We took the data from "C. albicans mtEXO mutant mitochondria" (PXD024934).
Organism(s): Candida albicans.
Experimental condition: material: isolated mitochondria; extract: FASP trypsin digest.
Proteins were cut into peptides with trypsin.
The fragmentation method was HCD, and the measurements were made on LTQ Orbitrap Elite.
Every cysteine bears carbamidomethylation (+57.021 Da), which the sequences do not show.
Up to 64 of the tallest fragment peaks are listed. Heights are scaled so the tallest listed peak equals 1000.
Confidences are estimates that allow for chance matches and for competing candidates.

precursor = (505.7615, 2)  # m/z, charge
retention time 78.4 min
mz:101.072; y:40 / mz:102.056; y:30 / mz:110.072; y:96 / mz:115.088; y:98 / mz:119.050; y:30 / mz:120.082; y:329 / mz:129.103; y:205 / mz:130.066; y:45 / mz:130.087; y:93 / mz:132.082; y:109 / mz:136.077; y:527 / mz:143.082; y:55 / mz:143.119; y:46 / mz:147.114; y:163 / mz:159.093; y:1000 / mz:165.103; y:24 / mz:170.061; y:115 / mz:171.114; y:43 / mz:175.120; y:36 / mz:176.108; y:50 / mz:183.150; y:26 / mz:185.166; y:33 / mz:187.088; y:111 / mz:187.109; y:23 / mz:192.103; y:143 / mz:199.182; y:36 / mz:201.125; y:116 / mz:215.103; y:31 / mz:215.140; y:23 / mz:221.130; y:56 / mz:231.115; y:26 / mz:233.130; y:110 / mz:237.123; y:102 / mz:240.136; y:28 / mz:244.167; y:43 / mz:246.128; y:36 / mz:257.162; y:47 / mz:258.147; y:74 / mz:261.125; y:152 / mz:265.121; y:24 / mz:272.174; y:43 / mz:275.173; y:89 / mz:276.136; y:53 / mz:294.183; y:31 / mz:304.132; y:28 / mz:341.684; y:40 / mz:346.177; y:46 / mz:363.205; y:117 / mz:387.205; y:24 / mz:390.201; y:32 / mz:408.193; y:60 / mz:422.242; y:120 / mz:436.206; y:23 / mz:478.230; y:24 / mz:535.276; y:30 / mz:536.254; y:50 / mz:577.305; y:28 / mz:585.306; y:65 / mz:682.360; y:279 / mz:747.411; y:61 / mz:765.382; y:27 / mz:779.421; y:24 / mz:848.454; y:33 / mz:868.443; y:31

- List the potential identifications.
  AAWPYFQK
Chance of being right: 0.99

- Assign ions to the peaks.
  immonium Q at 101.07; a2 at 115.09; immonium F at 120.08; y1-H2O at 129.10; y1-NH3 at 130.09; immonium Y at 136.08; b2 at 143.08; y1 at 147.11; immonium W at 159.09; int PY-CO at 233.13; y2-H2O at 257.16; y2-NH3 at 258.15; int PY at 261.13; y2 at 275.17; int FQ at 276.14; y5^2 at 341.68; int PYF at 408.19; y3 at 422.24; int PYFQ at 536.25; y4 at 585.31; y5 at 682.36; y6 at 868.44

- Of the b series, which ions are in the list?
  b2.

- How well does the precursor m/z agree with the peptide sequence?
  The expected m/z is 505.7584, making the error +6.2 ppm.

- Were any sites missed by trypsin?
  No site was missed.

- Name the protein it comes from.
  Peroxisomal hydratase-dehydrogenase-epimerase (FOX2, A0A1D8PJ13), residues 132 to 139.